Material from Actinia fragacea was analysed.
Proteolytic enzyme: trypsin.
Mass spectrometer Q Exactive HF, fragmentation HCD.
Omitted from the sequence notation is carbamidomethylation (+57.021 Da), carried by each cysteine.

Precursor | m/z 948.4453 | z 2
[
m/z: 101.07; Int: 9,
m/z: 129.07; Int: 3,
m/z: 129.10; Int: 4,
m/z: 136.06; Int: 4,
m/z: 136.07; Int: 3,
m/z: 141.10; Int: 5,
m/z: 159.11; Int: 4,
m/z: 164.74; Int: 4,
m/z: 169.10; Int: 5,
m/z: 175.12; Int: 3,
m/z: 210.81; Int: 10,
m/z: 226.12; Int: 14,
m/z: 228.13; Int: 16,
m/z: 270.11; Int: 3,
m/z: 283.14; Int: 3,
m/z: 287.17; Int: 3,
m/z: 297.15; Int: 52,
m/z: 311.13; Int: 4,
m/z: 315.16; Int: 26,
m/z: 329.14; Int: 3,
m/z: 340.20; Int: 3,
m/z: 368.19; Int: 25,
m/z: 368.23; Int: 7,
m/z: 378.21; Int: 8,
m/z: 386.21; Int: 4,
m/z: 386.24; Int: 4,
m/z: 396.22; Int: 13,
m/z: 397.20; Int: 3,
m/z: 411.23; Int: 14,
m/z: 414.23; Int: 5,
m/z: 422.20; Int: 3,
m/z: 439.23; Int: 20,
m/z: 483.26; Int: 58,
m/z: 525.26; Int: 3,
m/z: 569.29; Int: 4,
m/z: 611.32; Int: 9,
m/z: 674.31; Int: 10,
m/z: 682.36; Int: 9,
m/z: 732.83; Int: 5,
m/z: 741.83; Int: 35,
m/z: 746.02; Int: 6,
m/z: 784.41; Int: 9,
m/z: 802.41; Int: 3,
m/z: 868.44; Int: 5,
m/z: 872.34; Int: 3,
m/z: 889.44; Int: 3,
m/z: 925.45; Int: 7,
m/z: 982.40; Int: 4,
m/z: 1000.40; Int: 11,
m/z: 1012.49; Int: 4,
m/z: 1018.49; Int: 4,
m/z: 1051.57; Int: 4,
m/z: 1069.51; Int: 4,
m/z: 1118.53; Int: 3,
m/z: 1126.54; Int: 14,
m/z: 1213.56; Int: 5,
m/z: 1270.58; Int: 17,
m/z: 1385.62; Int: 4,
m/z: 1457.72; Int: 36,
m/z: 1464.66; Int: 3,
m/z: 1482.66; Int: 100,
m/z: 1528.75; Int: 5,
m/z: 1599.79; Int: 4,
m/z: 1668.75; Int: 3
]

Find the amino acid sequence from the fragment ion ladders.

Given a precursor m/z of 948.4453 and a charge of 2+, the neutral mass equals 1894.876 Da.

With water plus a proton (19.018) as the starting point, the y ladder from the C-terminus reads:
y1 175.12: +156.10 = R
y3 386.21: +211.09 = a gap (could be N + P, in either order)
y4 483.26: +97.05 = P
y5 611.32: +128.06 = Q
y6 682.36: +71.04 = A
y7 868.44: +186.08 = W
y8 925.45: +57.01 = G
y9 1012.49: +87.04 = S
y10 1069.51: +57.02 = G
y11 1126.54: +57.03 = G
y12 1213.56: +87.02 = S
y13 1270.58: +57.02 = G
y14 1385.62: +115.04 = D
y15 1482.66: +97.04 = P
y? 1668.75: +186.09 = a gap (could be W, or S + V, in either order)
Remainder from the last y ion to MH+: 227.13 = a gap (could be A + R, or L/I + N, or Q + V, in either order)

Series: b; read from: N-terminus; start: a proton (1.007):
b2 228.13: +227.12 = a gap (could be A + R, or L/I + N, or Q + V, in either order)
b3 315.16: +87.03 = S
b4 414.23: +99.07 = V

So far the sequence reads <gap 227.12>SVPDGSGGSGWAQP<gap 211.09>R, with masses in place of the unread parts.

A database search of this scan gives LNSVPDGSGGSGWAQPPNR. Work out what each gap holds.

LN accounts for the 227.12 gap (calc. 227.127).
PN accounts for the 211.09 gap (calc. 211.096).
Its calculated mass is 1894.892 Da, and the precursor gives 1894.876.

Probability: 99%
Labelled peaks: {"101.07": "imm. Q", "175.12": "y1", "226.12": "internal QP", "228.13": "b2", "270.11": "internal PDG", "287.17": "a3", "297.15": "b3-H2O", "315.16": "b3", "386.21": "y3", "386.24": "a4", "396.22": "b4-H2O", "397.20": "b4-NH3", "414.23": "b4", "483.26": "y4", "611.32": "y5", "682.36": "y6", "732.83": "y15-H2O^2", "741.83": "y15^2", "868.44": "y7", "925.45": "y8", "1012.49": "y9", "1069.51": "y10", "1126.54": "y11", "1213.56": "y12", "1270.58": "y13", "1385.62": "y14", "1464.66": "y15-H2O", "1482.66": "y15", "1668.75": "y17"}